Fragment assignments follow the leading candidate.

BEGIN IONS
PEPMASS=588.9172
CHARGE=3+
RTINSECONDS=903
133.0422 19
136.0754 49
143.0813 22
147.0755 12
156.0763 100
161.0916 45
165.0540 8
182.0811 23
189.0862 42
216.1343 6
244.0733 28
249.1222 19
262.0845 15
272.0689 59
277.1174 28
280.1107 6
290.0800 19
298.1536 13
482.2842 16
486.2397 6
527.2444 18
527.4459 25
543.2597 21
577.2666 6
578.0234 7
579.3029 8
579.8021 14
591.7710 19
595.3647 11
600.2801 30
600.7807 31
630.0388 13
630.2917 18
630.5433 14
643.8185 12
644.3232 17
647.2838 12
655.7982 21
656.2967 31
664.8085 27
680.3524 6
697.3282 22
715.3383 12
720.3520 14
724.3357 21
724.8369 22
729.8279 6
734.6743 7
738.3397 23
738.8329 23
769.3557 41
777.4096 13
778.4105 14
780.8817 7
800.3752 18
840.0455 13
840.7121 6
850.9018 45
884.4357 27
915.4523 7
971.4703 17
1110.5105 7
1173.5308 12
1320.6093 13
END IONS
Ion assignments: imm C(cam) at 133.0422, y1 at 156.0763, a2 at 262.0845, b2-18 at 272.0689, b2 at 290.0800, y4 at 482.2842, y8^2 at 486.2397, y9^2 at 543.2597, y10-17^2 at 591.7710, y5 at 595.3647, y10^2 at 600.2801, y10^2 iso1 at 600.7807, y11-18^2 at 655.7982, y11-17^2 at 656.2967, y11^2 at 664.8085, y12-17^2 at 729.8279, y12^2 at 738.3397, y7 at 884.4357, y8 at 971.4703
ID: EC(+57.02)FENNSC(+57.02)EIRGLH [very high]
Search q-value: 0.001
Neutral mass: 1763.730 Da
Specificity: one end was not made by the enzyme
Order not fixed by the main ion series: E1-C2, C8-E9, R11-L13

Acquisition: The proteins had been digested by chymotrypsin. Instrument: Q Exactive; fragmentation: HCD.